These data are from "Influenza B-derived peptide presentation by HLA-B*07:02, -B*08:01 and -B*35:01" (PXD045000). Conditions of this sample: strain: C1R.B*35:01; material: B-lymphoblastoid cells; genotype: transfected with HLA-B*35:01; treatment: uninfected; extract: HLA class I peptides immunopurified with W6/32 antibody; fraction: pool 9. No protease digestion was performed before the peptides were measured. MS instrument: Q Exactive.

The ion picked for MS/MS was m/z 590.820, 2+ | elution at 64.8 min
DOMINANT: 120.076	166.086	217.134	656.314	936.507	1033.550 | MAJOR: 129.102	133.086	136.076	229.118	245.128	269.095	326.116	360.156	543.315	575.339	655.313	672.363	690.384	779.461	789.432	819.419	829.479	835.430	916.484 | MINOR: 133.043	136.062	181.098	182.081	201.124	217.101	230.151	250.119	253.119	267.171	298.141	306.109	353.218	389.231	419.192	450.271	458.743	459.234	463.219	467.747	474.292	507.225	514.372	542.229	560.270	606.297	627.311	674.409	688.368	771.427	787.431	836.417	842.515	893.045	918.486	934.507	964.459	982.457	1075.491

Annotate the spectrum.
mz,ion
474.292,y_4
575.339,y_5 +T
674.409,y_6 +V
789.432,y_7 +D
936.507,y_8 +F
1033.550,y_9 +P
245.128,b_2 +FP
507.225,b_4 +FD
606.297,b_5 +V
835.430,b_7 +TK
934.507,b_8 +V
467.747,b_8++
229.118,y_2-H2O
771.427,y_7-H2O
918.486,y_8-H2O
916.484,b_8-H2O
458.743,b_8-H2O++
459.234,b_8-NH3++
217.134,a_2
360.156,int(PFD)
463.219,int(FDVT)
560.270,int(PFDVT)
688.368,int(PFDVTK)

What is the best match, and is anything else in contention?
FPFDVTKVEV (confident)

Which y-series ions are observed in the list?
y4, y5, y6, y7, y8 and y9.

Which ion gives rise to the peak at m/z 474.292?
m/z 474.292 = y_4; the last 4 residues (KVEV), charge 1+.

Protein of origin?
RNA-binding protein 12B (RBM12B, Q8IXT5), residues 407 to 416.